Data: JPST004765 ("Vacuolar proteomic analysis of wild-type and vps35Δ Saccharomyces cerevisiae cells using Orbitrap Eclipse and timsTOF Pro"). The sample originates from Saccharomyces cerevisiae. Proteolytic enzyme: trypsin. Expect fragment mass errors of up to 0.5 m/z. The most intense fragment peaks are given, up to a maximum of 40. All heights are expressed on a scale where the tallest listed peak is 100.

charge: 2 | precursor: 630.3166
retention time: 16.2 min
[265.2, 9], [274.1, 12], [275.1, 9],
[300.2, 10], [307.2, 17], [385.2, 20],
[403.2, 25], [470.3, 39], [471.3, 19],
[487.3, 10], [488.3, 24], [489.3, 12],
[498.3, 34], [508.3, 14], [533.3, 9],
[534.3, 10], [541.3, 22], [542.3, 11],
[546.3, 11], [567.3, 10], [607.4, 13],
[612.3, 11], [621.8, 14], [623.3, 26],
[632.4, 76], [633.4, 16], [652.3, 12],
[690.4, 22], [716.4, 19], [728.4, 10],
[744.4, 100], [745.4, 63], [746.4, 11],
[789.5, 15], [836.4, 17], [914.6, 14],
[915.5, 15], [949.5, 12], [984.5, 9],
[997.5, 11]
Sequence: ESEGILPNIC[+57.0215]K
Conf.: confident
Other contenders: none
Modified residues: carbamidomethylation on C10 | Calculated mass: 1258.6227 Da | Mass error: -3.2 ppm | Share of listed intensity explained: 35% | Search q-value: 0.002 | From protein: Kinesin-related protein SMY1 (SMY1, P32364) | Location: 129-139 | Species: Saccharomyces cerevisiae | Neutral mass: 1258.619 Da | Residues the ladder does not order: E1-E3, L6-P7, N8-I9, C10-K11
Fragment ions: 307.2 y2, 385.2 b4-H2O, 403.2 b4, 498.3 b5-H2O, 534.3 y4, 744.4 y6, 745.4 y6 isotope, 914.6 y8